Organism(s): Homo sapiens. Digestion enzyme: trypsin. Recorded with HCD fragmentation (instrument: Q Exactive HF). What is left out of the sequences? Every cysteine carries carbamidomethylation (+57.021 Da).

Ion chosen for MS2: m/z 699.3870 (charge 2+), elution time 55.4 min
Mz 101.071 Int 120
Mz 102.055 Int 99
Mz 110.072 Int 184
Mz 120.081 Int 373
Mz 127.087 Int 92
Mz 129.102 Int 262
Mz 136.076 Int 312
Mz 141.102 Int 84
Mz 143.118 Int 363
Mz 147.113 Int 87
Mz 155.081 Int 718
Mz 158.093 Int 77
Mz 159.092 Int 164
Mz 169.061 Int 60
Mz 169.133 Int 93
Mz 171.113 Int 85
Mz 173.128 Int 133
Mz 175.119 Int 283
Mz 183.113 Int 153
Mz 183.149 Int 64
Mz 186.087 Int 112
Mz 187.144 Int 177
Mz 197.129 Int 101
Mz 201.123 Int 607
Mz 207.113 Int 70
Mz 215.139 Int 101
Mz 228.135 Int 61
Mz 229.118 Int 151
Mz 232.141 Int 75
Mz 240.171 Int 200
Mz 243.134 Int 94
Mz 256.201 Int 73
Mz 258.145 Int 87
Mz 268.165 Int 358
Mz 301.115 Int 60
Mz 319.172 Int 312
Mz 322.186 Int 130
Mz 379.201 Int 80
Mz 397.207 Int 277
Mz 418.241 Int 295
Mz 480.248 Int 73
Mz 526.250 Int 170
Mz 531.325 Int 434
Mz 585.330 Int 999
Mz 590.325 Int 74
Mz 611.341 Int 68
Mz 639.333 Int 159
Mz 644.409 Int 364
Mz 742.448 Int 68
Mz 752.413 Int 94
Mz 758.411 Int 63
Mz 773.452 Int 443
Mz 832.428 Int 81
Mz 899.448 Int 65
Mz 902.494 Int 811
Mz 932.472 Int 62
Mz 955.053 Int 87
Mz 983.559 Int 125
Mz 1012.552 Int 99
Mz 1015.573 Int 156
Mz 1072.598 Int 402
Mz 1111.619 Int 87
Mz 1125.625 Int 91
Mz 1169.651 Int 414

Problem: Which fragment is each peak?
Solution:
175.119,y1
232.141,y2
319.172,y3
418.241,y4
531.325,y5
644.409,y6
773.452,y7
902.494,y8
1015.573,y9
1072.598,y10
1169.651,y11
585.330,y11 2+
229.118,b2
158.093,y1-NH3
102.055,a1
201.123,a2
127.087,PG-CO internal
143.118,GI-CO internal
155.081,PG internal
169.133,VP-CO internal
171.113,GI internal
197.129,VP internal
215.139,IE-CO internal
243.134,IE internal
268.165,PGI internal
397.207,PGIE internal
526.250,PGIEE internal
639.333,PGIEEL internal

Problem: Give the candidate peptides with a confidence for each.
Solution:
  EVPGIEELLVSGR (very strong, 99%)

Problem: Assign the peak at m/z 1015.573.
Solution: For m/z 1015.573, the assignment is y9: the last 9 residues (IEELLVSGR), charge 1+.

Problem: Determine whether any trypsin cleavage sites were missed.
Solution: No, none.

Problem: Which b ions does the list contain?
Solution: b2.